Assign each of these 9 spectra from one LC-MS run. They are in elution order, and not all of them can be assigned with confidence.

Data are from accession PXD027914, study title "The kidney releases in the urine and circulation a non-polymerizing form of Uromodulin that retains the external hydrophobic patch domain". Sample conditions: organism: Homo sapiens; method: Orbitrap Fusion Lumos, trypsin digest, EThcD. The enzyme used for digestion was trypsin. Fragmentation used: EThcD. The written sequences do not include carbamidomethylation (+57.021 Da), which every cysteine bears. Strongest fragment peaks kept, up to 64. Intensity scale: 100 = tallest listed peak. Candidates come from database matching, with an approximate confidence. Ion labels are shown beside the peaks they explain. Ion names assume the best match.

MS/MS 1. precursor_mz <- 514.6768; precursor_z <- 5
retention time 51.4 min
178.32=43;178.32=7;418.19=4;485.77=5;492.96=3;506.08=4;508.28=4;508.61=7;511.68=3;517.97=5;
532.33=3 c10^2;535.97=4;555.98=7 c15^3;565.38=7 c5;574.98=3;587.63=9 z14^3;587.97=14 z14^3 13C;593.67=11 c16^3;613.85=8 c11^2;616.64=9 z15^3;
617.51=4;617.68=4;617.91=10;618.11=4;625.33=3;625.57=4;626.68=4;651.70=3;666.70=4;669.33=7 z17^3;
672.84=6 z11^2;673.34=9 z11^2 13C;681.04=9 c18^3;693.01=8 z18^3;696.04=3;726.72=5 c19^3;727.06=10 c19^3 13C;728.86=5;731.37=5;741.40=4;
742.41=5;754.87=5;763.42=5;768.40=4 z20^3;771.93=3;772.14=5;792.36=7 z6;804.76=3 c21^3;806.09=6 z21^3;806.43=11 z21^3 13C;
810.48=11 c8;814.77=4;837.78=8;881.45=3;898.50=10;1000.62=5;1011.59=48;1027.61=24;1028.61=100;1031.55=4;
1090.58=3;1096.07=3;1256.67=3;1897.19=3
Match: HIIIATGSRPYRPADIDFHHPR - 0.50
Neutral mass: 2568.348 Da

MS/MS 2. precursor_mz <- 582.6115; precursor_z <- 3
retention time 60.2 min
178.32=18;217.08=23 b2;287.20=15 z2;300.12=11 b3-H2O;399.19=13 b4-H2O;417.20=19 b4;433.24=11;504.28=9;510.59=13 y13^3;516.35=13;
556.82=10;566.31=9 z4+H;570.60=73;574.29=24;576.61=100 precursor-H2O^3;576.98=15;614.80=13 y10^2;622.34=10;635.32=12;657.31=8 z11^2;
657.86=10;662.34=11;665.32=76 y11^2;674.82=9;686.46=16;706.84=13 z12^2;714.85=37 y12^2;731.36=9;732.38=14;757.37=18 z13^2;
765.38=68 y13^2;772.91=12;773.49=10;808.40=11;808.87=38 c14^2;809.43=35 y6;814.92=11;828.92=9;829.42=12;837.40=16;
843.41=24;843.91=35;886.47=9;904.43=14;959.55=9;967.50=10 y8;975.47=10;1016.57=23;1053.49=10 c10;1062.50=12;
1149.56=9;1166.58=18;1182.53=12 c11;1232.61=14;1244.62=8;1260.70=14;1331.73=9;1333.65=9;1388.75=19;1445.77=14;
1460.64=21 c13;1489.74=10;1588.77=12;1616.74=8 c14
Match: DTTVTTCTGVEMFRK - 0.99
Neutral mass: 1744.813 Da; Order taken from the database: D1-T2, T6-C7, T8-G9, M12-F13

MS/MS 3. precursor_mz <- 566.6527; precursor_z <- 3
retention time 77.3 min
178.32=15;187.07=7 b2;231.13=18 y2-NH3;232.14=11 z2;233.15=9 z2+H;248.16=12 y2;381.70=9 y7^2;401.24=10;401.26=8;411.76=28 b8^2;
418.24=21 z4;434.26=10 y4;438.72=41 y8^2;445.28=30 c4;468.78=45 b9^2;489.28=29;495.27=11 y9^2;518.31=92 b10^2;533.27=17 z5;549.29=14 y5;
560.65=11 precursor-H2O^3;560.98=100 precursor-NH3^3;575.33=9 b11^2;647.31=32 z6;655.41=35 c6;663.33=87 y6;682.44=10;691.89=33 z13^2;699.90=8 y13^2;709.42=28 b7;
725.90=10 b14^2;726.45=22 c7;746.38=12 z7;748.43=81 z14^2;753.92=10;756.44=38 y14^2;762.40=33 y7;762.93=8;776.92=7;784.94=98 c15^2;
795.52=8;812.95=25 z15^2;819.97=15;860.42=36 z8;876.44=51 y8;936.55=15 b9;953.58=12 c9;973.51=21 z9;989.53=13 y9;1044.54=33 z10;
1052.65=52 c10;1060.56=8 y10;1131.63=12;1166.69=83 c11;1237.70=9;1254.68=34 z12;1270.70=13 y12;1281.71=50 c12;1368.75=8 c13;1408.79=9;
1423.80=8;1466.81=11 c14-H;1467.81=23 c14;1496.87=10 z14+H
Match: GELKIPAINVNDSVTK - 0.99
Neutral mass: 1696.936 Da; Order taken from the database: I5-P6

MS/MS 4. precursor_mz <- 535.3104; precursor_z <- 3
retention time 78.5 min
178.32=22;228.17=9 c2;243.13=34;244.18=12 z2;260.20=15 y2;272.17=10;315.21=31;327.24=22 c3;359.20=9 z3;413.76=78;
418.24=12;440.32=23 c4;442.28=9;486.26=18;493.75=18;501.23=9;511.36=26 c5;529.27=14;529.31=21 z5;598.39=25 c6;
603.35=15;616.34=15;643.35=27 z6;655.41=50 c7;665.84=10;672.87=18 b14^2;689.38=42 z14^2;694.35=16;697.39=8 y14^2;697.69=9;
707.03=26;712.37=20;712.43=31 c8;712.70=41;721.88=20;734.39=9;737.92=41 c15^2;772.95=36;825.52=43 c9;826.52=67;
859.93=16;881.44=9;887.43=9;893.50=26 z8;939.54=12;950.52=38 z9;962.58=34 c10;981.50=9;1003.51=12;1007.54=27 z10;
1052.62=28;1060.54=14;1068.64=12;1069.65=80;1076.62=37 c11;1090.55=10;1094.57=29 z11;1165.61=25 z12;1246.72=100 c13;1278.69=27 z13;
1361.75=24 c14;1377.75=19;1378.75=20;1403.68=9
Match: IPVIASGGIHNLGDIK - 0.99
Neutral mass: 1602.909 Da; Order taken from the database: I1-P2, L12-G13

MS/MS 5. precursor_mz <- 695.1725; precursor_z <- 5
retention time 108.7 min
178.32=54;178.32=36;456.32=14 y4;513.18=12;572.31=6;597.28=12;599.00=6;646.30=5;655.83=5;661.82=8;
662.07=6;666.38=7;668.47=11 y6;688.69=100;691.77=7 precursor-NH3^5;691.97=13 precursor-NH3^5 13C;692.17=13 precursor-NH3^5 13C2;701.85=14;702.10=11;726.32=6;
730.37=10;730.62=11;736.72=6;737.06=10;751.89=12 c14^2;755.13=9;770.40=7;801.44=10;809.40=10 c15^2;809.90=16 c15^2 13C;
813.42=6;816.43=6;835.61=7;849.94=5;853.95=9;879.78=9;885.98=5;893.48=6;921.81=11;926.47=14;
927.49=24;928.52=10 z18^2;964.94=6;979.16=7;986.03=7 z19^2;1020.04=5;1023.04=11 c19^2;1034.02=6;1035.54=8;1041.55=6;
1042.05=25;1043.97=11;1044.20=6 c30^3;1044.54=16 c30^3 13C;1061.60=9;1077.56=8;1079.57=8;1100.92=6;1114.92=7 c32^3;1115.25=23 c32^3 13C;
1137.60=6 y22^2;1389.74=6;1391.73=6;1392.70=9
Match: NIVHGINHAEITADDKIVSAASCTTNAIVPVLK - 0.90
Neutral mass: 3470.826 Da; Order taken from the database: N1-I11, T12-D14, K16-S19, A20-A27, I28-V29, V31-L32

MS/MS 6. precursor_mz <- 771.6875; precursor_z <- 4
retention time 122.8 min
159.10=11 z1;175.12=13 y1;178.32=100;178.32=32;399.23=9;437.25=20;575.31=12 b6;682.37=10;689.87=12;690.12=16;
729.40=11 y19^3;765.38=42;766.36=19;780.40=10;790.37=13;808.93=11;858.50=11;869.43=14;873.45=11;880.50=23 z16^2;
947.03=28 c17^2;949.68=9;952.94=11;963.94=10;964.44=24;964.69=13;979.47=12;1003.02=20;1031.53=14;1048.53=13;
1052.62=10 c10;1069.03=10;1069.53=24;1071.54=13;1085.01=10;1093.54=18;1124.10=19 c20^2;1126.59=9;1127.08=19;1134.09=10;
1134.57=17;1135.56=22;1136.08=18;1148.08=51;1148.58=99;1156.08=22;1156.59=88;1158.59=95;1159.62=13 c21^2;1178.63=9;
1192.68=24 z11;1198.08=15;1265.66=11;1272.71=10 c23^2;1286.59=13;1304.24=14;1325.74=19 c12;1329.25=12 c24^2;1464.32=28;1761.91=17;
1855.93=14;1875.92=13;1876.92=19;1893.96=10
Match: TAAFALPILHCIDPAKREPQALILAPTR - 0.90
Neutral mass: 3082.721 Da; Order taken from the database: T1-L6, P7-L9, C11-I12, D13-R17, E18-Q20, A25-T27

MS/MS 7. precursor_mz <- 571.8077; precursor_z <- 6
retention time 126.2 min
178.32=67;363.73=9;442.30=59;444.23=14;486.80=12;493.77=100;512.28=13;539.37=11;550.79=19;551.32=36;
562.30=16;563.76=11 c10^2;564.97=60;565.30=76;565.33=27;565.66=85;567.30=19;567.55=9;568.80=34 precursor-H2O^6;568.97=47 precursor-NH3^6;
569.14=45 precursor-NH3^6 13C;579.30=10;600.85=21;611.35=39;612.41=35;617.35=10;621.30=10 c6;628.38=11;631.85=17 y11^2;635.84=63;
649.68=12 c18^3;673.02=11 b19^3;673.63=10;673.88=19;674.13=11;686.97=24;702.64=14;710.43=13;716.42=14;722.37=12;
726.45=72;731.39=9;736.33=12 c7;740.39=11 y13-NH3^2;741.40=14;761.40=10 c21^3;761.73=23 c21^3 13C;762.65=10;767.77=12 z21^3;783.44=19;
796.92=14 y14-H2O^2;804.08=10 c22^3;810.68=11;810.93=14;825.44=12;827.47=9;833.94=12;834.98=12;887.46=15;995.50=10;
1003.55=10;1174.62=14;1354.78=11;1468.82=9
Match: ATGMKDDDFKKPIIAIANSFTQFVPGHVHLK - 0.90
Neutral mass: 3424.803 Da; Order taken from the database: A1-D6, D8-K10, K11-N18, F23-K31
Probable second peptide in the scan: INNAVVEFVNGIPVVK (3+, m/z 571.33): y4 442.30, b5 512.28, b6 611.35, y6 612.41, y7 726.45, b8 887.46

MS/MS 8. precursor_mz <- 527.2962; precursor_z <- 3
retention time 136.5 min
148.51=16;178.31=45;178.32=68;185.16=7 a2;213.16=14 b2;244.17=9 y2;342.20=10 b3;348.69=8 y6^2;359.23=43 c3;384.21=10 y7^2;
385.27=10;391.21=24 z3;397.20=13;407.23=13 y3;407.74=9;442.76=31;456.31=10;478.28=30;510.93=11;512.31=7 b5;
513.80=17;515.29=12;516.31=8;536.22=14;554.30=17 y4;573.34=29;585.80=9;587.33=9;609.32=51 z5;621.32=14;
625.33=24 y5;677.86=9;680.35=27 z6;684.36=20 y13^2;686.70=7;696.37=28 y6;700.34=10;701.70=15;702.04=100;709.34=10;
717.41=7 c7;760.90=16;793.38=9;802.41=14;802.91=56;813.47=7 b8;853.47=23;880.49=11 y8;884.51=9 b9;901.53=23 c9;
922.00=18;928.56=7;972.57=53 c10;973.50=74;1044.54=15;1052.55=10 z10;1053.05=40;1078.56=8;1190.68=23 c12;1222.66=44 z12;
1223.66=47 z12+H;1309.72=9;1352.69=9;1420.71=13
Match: LVEGISTLAAAFYPK - 0.99
Neutral mass: 1578.867 Da; Order taken from the database: L1-V2, G4-I5, S6-T7, P14-K15

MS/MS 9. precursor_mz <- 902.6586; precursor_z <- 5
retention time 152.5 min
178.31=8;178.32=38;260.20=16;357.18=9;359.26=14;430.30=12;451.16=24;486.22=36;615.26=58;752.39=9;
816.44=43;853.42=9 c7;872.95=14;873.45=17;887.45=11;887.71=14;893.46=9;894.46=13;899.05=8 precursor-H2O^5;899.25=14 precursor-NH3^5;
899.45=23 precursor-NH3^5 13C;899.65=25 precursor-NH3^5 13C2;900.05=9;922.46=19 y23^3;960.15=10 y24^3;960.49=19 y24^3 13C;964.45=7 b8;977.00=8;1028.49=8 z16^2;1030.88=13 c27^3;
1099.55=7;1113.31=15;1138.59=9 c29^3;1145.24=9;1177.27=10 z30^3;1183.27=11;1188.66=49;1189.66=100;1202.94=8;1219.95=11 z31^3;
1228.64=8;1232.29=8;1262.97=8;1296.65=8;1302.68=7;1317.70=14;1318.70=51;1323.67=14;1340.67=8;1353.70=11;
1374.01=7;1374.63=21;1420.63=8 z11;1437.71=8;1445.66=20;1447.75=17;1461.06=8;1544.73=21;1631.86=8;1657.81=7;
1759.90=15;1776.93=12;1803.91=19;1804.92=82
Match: FINTMTQQPTVEQLIPLVATPDQELKHHWDYLYEPDAK - 0.60
Neutral mass: 4508.257 Da